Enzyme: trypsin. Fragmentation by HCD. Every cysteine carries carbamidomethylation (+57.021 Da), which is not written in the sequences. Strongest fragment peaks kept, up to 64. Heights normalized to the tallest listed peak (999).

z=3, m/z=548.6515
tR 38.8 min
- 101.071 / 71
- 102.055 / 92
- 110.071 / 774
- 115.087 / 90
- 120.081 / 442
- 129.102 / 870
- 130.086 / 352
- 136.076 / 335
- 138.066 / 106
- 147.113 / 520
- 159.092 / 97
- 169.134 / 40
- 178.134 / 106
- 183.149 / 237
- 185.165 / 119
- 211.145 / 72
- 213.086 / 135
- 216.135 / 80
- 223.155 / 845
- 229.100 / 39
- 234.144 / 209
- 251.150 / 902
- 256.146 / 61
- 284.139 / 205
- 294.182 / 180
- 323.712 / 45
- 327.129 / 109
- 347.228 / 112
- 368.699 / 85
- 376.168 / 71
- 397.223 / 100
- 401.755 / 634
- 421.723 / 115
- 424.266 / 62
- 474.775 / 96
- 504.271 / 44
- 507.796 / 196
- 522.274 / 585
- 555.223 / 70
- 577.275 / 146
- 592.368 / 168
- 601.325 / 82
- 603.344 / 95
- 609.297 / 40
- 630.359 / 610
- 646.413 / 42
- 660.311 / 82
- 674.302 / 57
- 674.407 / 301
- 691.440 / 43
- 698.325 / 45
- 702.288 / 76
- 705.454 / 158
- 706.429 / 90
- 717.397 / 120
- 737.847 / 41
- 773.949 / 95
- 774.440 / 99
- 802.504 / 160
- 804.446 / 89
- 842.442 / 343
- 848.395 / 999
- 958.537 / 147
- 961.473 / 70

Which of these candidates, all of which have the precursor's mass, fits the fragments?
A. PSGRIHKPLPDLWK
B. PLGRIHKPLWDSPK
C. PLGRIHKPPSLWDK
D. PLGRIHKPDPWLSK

D. The matched b and y ions number 2 for A, 10 for B, 10 for C and 14 for D.

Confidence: 0.99
Explained peaks: 129.102 = y1-H2O | 110.071 = H immonium | 401.755 = b7^2+ | 630.359 = y5 | 147.113 = y1 | 130.086 = y1-NH3 | 842.442 = y7 | 674.407 = b6 | 183.149 = a2 | 234.144 = y2 | 507.796 = b9^2+ | 802.504 = b7 | 717.397 = y12^2+ | 421.723 = y7^2+ | 347.228 = y3 | 397.223 = PWL internal | 159.092 = W immonium | 773.949 = y13^2+ | 216.135 = y2-H2O | 211.145 = b2 | 424.266 = b4 | 646.413 = a6